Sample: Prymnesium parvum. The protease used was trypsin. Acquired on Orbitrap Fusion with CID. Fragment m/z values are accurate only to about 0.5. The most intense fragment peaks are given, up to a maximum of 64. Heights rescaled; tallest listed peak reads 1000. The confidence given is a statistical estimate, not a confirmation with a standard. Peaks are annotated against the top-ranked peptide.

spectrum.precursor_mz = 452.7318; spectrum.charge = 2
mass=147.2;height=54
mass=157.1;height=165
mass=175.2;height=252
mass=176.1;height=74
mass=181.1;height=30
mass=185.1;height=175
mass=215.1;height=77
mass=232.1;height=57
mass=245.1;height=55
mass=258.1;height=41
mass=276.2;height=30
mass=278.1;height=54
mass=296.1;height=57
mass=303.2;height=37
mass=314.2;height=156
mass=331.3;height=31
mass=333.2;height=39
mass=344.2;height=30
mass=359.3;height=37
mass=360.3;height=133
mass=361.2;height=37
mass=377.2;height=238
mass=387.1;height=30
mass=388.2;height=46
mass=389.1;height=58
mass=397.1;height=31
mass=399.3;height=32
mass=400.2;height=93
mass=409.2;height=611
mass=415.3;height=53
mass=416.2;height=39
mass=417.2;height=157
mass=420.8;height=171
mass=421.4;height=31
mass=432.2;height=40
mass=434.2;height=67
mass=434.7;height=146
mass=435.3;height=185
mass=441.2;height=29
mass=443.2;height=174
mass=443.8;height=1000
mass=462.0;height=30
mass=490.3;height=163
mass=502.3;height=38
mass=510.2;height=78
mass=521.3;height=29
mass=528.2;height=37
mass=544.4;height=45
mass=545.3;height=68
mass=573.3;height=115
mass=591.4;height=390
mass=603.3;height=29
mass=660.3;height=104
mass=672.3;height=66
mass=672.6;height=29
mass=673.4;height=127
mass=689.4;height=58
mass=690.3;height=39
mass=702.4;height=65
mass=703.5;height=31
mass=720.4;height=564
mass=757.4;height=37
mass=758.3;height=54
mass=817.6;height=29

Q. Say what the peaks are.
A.
147.2: y1 +K
276.2: y2 +E
377.2: y3 +T
490.3: y4 +I
591.4: y5 +T
720.4: y6 +E
409.2: y7(2+) +P
185.1: b2 +SP
314.2: b3 +E
415.3: b4 +T
528.2: b5 +I
359.3: y3-18
360.3: y3-17
573.3: y5-18
702.4: y6-18
397.1: b4-18
510.2: b5-18
157.1: a2
443.8: p-18(2+)
361.2: y3-17 isotope
703.5: y6-18 isotope

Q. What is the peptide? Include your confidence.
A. SPETITEK
Estimated confidence: 0.99

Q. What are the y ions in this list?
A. y1, y2, y3, y4, y5, y6 and y7.

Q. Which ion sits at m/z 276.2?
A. mz=276.2; ion=y2; description=the last 2 residues (EK), charge 1+

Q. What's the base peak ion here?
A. m/z 443.8 = p-18(2+); the whole peptide after loss of water.

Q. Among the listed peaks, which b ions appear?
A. b2, b3, b4 and b5.